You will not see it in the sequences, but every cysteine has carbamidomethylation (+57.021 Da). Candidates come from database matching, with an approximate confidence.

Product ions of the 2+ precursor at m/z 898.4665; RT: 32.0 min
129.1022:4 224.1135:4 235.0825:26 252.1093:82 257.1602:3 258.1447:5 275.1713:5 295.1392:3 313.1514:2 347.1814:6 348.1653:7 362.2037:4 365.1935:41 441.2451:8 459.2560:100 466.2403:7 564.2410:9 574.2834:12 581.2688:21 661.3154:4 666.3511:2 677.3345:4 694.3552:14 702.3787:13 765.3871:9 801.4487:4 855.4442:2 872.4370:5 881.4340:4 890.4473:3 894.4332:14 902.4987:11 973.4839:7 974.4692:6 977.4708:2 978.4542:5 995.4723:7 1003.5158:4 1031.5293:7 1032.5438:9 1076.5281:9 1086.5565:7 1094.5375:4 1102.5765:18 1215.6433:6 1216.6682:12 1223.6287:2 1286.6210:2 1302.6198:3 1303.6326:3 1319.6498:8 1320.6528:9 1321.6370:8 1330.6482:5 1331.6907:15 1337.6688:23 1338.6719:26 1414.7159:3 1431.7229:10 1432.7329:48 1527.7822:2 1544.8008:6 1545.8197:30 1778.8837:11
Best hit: NHLTDLAETVKDPSQK [0.99]
Modifications: none; Formula: C76H126N22O28; Calculated monoisotopic mass: 1794.9112 Da; Error: +4.0 ppm; Intensity explained: 74%; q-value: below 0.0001; Source protein: UTP--glucose-1-phosphate uridylyltransferase (SMACR_04810, A0A8S8ZWD4); Location: 51-66; Taxon: Sordaria macrospora; Residues the ladder does not order: N1-H2, Q15-K16
Fragment annotation: 459.2560 = y4, 252.1093 = b2, 365.1935 = b3, 235.0825 = b2-NH3, 1338.6719 = b12 isotope, 1337.6688 = b12, 581.2688 = b5, 1102.5765 = y10, 694.3552 = b6, 894.4332 = b8, 702.3787 = y6, 574.2834 = y5, 902.4987 = y8, 1431.7229 = y13, 1320.6528 = b12-NH3, 765.3871 = b7, 1076.5281 = b10-H2O, 564.2410 = b5-NH3, 441.2451 = y4-H2O, 1319.6498 = b12-H2O, 1031.5293 = y9, 348.1653 = b3-NH3, 466.2403 = b4, 995.4723 = b9, 1544.8008 = y14, 1215.6433 = y11, 347.1814 = b3-H2O, 258.1447 = y2-NH3, 978.4542 = b9-NH3, 275.1713 = y2, 362.2037 = y3, 801.4487 = y7, 677.3345 = b6-NH3, 129.1022 = y1-H2O, 224.1135 = a2, 1094.5375 = b10, 295.1392 = int PSQ-H2O, 1414.7159 = y13-NH3, 257.1602 = y2-H2O, 977.4708 = b9-H2O, 1527.7822 = y14-NH3, 313.1514 = int PSQ

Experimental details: The biological material was derived from Sordaria macrospora. Experimental condition: strain: R19027 (wild type); genotype: wild type; genome: PRJNA391581; material: mycelium; time: 7 days; medium: BMM liquid medium; method: trypsin digestion, pH 8. The enzyme used for digestion was trypsin.